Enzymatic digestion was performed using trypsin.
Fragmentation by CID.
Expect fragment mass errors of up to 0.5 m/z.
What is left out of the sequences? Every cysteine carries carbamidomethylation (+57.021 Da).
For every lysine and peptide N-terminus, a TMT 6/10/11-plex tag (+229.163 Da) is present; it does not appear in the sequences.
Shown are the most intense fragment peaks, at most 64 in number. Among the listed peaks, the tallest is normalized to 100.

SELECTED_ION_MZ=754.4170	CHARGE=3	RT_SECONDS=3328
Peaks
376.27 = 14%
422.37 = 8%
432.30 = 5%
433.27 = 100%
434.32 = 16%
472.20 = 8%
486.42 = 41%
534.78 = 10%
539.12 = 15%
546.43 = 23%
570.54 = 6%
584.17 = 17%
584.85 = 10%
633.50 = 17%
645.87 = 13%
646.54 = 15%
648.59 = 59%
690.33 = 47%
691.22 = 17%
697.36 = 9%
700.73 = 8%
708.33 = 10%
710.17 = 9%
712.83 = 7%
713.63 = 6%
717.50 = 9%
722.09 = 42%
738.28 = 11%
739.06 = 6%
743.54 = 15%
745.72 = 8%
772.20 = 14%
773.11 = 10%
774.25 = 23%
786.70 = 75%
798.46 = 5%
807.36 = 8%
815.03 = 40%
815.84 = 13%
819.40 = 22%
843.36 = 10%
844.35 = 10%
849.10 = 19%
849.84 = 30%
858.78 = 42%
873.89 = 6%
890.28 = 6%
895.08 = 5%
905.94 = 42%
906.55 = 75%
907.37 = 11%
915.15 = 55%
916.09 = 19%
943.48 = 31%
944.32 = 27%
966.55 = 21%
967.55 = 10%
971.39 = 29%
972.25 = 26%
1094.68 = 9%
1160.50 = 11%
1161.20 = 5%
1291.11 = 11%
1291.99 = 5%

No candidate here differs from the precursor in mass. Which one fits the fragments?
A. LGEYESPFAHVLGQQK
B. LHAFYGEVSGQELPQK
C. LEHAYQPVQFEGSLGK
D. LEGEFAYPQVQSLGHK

C. A count of matched b and y ions gives 4 for A, 11 for B, 26 for C and 5 for D.

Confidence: high
Interpreted peaks:
y1 376.27
b5 2+ 422.37
y2 433.27
y2 isotope 434.32
b2 472.20
b6 2+ 486.42
b7 2+ 534.78
y3 546.43
b8 2+ 584.17
y4 633.50
y10 2+ 645.87
b9 2+ 648.59
y5 690.33
y5 isotope 691.22
y11 2+ 710.17
b10-H2O 2+ 712.83
b10 2+ 722.09
b11 2+ 786.70
b12 2+ 815.03
y6 819.40
b5 843.36
b13 2+ 858.78
b14-H2O 2+ 905.94
b14 2+ 915.15
b15 2+ 943.48
y7 966.55
y7 isotope 967.55
b6 971.39
y8 1094.68